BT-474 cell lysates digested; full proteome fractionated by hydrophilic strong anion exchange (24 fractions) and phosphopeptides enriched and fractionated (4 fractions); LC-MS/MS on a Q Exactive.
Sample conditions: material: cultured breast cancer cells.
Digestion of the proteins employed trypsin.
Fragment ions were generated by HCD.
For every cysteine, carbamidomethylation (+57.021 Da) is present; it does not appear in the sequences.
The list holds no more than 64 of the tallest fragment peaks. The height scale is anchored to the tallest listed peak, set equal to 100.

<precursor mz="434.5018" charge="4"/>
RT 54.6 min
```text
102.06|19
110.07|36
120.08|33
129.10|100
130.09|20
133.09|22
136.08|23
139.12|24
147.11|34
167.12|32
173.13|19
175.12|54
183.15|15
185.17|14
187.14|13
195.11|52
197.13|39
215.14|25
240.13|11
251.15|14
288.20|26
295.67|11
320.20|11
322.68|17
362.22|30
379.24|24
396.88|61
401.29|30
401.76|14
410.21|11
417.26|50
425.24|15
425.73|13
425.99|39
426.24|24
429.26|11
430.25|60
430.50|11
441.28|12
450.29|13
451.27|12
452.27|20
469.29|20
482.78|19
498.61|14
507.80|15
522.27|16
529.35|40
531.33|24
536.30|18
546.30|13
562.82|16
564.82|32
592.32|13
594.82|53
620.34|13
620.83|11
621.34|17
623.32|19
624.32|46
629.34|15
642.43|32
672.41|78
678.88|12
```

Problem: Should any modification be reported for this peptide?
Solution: None.

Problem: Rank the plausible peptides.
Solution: KLHVENDEKLQLLR
Posterior probability: 99%

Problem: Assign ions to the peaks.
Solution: imm. E at 102.06 | imm. H at 110.07 | y1 at 175.12 | y2 at 288.20 | b5-NH3^2 at 295.67 | b3-NH3 at 362.22 | b3 at 379.24 | y3 at 401.29 | b7-NH3^2 at 410.21 | precursor-NH3^4 at 430.25 | precursor-NH3^4 13C at 430.50 | y7-H2O^2 at 441.28 | y7^2 at 450.29 | y12^3 at 498.61 | y8^2 at 507.80 | y4 at 529.35 | y13^3 at 536.30 | y9^2 at 564.82 | b10-H2O^2 at 594.82 | y10-H2O^2 at 620.34 | y10-NH3^2 at 620.83 | y10-NH3^2 13C at 621.34 | y10^2 at 629.34 | y5 at 642.43 | y11^2 at 678.88

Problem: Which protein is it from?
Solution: RB1-inducible coiled-coil protein 1 (RB1CC1, Q8TDY2), residues 964 to 977.

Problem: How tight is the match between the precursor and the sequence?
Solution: The m/z calculates to 434.5020, so the error is -0.4 ppm.

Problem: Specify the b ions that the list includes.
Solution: b3.

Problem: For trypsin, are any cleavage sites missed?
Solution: 2, on the C-terminal side of K1 and K9.